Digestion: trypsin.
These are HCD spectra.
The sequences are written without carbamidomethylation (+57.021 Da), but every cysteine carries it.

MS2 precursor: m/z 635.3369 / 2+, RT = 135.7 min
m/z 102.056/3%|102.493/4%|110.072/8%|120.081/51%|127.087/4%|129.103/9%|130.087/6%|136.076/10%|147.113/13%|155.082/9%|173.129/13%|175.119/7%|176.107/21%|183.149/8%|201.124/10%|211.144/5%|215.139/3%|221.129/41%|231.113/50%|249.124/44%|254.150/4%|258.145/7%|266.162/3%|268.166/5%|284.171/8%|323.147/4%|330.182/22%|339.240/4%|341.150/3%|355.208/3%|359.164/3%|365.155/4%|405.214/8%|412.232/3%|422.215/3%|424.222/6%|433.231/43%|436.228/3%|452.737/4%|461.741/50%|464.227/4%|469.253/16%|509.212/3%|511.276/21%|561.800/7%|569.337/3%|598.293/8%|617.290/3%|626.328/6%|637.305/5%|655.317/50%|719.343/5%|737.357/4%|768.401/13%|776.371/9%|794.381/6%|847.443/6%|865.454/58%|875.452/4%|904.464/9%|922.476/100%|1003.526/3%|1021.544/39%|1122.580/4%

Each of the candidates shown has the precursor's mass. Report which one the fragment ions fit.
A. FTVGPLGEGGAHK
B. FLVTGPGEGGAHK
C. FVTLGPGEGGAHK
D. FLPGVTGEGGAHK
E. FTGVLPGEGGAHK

FTVGPLGEGGAHK, listed as A.

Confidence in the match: 99%
Fragment assignments: {"102.056": "Imm-E", "110.072": "Imm-H", "120.081": "Imm-F", "127.087": "internal GP-CO", "129.103": "y1-H2O", "130.087": "y1-NH3", "147.113": "y1", "155.082": "internal GP", "173.129": "internal TV-CO", "183.149": "internal PL-CO", "201.124": "internal TV", "211.144": "internal PL", "221.129": "a2", "231.113": "b2-H2O", "249.124": "b2", "254.150": "internal VGP", "258.145": "internal TVG", "266.162": "y2-H2O", "268.166": "internal GPL", "284.171": "y2", "323.147": "internal GGAH", "330.182": "b3-H2O", "355.208": "y3", "405.214": "b4", "412.232": "y4", "424.222": "y9-H2O²⁺", "433.231": "y9²⁺", "452.737": "y10-H2O²⁺", "461.741": "y10²⁺", "469.253": "y5", "511.276": "y11²⁺", "561.800": "y12²⁺", "598.293": "y6", "626.328": "precursor-H2O²⁺", "637.305": "y7-H2O", "655.317": "y7", "768.401": "y8", "847.443": "y9-H2O", "865.454": "y9", "904.464": "y10-H2O", "922.476": "y10", "1003.526": "y11-H2O", "1021.544": "y11"}